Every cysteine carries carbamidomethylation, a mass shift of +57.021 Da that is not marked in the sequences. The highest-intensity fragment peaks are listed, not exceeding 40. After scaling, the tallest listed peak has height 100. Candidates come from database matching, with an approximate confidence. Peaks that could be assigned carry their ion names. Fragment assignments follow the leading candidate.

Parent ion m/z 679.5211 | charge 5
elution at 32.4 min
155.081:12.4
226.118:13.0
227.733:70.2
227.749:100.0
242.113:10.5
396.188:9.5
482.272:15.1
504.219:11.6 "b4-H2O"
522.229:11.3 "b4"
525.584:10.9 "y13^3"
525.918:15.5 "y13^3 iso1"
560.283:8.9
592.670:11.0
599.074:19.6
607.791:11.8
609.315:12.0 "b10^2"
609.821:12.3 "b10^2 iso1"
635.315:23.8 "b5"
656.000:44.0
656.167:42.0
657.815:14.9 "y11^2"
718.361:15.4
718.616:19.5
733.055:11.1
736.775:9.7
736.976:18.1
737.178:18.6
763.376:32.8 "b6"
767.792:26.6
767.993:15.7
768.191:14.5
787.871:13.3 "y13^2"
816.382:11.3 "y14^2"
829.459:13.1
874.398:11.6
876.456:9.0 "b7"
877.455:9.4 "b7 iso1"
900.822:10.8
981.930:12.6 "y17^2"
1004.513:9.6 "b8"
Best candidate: RDYSLQIQNVDVTDDGPYTCSVQTQHTPR (90%)
Mods: only the fixed ones
Chemical formula: C142H221N43O52S
Precursor error: -0.0 ppm
Intensity explained: 28%
Backbone bonds with an ion: 10 of 28
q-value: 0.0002
Precursor neutral mass: 3392.569 Da
Order not shown by the fragments: R1-S4, N9-V10, D11-V12, T13-D15, P17-Y18, T19-R29

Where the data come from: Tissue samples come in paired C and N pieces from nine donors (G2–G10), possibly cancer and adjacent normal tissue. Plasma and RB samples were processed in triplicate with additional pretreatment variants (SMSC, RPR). Peptides were produced with trypsin as the protease. Fragmentation was done with HCD.